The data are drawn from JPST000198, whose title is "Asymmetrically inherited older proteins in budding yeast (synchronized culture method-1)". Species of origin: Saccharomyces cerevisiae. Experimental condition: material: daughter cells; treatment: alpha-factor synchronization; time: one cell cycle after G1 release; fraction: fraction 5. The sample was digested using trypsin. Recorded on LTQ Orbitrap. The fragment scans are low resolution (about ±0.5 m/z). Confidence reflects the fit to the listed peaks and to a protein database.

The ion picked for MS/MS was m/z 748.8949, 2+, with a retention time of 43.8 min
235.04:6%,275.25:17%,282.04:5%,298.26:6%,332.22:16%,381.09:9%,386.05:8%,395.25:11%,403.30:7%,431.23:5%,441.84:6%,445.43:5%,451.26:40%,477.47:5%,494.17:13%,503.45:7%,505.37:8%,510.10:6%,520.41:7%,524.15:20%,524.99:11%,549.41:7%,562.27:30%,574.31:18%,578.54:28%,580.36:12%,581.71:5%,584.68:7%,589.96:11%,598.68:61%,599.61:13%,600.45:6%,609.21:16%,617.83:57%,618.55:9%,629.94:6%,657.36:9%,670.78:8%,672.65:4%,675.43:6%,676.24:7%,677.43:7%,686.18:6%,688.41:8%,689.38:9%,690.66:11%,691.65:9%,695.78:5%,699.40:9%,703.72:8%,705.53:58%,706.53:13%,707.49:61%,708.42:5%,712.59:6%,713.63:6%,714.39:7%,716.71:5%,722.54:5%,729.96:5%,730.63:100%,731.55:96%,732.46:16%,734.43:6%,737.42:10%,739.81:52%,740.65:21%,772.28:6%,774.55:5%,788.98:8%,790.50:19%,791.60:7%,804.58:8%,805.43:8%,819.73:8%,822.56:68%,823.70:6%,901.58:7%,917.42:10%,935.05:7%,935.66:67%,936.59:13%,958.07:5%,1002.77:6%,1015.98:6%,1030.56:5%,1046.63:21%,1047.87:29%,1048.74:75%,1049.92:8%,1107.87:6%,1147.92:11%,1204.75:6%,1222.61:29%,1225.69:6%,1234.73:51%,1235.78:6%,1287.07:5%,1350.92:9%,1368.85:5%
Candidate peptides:
1. VYSVLLDETSDKK (firm)
Elemental formula: C66H109N15O24
Precursor mass error: -1.2 ppm
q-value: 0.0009
Precursor neutral mass: 1495.775 Da
Order not fixed by the main ion series: S10-D11
Marked peaks:
275.25 → y2
477.47 → y4
578.54 → y5
707.49 → y6
822.56 → y7
935.66 → y8
1048.74 → y9
1147.92 → y10
1234.73 → y11
617.83 → y11++
699.40 → y12++
562.27 → b5
675.43 → b6
790.50 → b7
1222.61 → b11
1350.92 → b12
689.38 → y6-H2O
804.58 → y7-H2O
805.43 → y7-NH3
1030.56 → y9-H2O
332.22 → b3-H2O
431.23 → b4-H2O
657.36 → b6-H2O
901.58 → b8-H2O
1204.75 → b11-H2O
739.81 → prec-H2O++
708.42 → y6 13C
791.60 → b7 13C
823.70 → y7 13C
936.59 → y8 13C
1049.92 → y9 13C
1235.78 → y11 13C